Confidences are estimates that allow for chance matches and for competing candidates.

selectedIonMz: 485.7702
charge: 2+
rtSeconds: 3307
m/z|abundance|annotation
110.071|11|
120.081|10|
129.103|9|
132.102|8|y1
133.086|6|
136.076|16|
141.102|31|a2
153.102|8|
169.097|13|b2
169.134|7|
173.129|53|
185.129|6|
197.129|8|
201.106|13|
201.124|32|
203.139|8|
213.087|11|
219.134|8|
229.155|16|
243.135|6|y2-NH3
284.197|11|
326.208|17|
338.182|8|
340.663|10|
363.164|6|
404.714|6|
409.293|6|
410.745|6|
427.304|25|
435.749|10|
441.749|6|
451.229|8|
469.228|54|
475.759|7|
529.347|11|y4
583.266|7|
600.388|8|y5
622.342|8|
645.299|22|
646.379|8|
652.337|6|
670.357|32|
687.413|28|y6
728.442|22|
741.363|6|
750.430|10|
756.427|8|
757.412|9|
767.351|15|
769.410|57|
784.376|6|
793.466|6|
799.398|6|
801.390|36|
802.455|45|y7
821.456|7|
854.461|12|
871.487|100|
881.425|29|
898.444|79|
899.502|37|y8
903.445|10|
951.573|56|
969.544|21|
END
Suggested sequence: APDSALRQL, probability 99%
Modifications: none; Formula: C41H71N13O14; Calculated monoisotopic mass: 969.5243 Da; Share of listed intensity explained: 16%; Bond coverage: 6 of 8; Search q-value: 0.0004; Protein: Transcriptional-regulating factor 1 (TRERF1, Q96PN7); Observed mass: 969.526 Da

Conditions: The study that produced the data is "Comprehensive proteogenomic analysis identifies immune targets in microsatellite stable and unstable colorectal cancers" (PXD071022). The sample was obtained from Homo sapiens. Conditions of this sample: material: primary tumor tissue (colon); clinical group: colorectal adenocarcinoma; extract: HLA class I peptides (W6/32 immunoprecipitation). Proteolytic digestion was not part of the sample preparation. The measurements were made on Orbitrap Ascend.